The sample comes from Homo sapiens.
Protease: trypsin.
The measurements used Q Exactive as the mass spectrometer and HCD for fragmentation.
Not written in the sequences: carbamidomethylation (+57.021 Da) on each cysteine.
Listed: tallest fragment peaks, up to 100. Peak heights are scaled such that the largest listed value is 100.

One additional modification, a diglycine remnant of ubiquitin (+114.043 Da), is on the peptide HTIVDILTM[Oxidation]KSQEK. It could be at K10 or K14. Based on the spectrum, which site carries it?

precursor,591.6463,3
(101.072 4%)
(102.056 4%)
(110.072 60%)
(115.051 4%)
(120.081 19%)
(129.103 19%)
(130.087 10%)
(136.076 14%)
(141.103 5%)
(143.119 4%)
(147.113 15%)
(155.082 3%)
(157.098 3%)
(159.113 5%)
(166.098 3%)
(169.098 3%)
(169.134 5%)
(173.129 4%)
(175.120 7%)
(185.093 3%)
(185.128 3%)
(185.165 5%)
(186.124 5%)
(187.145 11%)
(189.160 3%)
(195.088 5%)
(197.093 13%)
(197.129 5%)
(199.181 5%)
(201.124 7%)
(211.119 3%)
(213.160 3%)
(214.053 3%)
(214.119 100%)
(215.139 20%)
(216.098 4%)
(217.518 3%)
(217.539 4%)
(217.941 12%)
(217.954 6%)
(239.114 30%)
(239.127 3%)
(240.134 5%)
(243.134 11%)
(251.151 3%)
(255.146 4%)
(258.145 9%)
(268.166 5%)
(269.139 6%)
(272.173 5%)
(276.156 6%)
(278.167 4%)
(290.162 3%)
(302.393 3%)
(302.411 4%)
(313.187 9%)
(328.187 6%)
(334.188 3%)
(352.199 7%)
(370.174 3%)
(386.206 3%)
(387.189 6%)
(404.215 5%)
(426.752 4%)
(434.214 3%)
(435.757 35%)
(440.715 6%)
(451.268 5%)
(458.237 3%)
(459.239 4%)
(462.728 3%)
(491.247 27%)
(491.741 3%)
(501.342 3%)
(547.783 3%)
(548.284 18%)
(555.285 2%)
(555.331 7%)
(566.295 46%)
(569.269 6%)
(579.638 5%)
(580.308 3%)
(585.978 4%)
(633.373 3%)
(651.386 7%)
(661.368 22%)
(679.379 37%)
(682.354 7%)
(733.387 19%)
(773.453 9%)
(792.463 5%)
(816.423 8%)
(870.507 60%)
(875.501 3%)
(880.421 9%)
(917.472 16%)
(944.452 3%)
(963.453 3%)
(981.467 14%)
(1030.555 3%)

Site: K10. Peptide: HTIVDILTM[Oxidation]K[GG]SQEK. K10 accounts for y1 at 147.113, y2 at 276.156 and y3 at 404.215, which K14 cannot do.

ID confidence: 0.99
Assigned peaks:
101.07,imm. Q
102.06,imm. E
110.07,imm. H
129.10,y1-18
130.09,y1-17
147.11,y1
211.12,a2
239.11,b2
258.15,y2-18
276.16,y2
328.19,int IVD
334.19,b3-18
352.20,b3
386.21,y3-18
387.19,y3-17
404.22,y3
440.72,y6^2
451.27,b4
458.24,int K[GG]SQ
491.25,y4
547.78,y8^2
548.28,b5-18
566.30,b5
651.39,a6
661.37,b6-18
679.38,b6
733.39,y5
792.46,b7
816.42,y6-64
875.50,b8-18
880.42,y6
917.47,y7-64
963.45,y7-18
981.47,y7
1030.56,y8-64